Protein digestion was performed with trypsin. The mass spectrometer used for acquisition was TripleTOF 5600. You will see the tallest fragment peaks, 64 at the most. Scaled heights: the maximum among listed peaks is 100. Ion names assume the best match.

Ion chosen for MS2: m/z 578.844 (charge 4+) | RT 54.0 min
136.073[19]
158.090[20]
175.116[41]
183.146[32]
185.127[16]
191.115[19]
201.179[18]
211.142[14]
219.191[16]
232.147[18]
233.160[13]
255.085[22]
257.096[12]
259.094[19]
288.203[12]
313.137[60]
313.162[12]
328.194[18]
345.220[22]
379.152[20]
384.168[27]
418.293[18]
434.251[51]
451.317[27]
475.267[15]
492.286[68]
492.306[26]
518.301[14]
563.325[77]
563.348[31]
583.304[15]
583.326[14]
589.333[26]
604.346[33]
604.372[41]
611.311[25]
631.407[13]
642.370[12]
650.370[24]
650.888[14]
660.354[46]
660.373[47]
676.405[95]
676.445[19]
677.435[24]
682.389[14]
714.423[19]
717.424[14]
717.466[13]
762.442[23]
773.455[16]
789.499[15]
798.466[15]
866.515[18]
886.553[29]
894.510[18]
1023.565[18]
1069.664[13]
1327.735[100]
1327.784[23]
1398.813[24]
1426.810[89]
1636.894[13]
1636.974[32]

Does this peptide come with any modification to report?
Yes, the peptide carries an iTRAQ 8-plex tag on the N-terminus.

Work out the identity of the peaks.
  175.116 y1+ +R
  345.220 y3+ +IG
  492.286 y4+ +F
  563.325 y5+ +A
  676.405 y6+ +L
  789.499 y7+ +I
  886.553 y8+ +P
  798.466 y14++
  589.333 y16+++ +GL
  434.251 b1+ +[iTRAQ8plex]-E
  604.372 b3+ +LG
  1069.664 b7+
  1327.735 b9+ +EE
  1426.810 b10+ +V
  762.442 b11++ +P
  1636.974 b12+ +I
  158.090 y1-NH3+
  328.194 y3-NH3+
  475.267 y4-NH3+
  866.515 b13-H2O++
  1398.813 a10+
  183.146 int. LP-CO
  185.127 int. LA
  211.142 int. LP
  611.311 int. PVREE

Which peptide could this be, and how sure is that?
[iTRAQ8plex]-ELGLPVREEVPILAFIGR
Match confidence: 0.99
Other contenders: none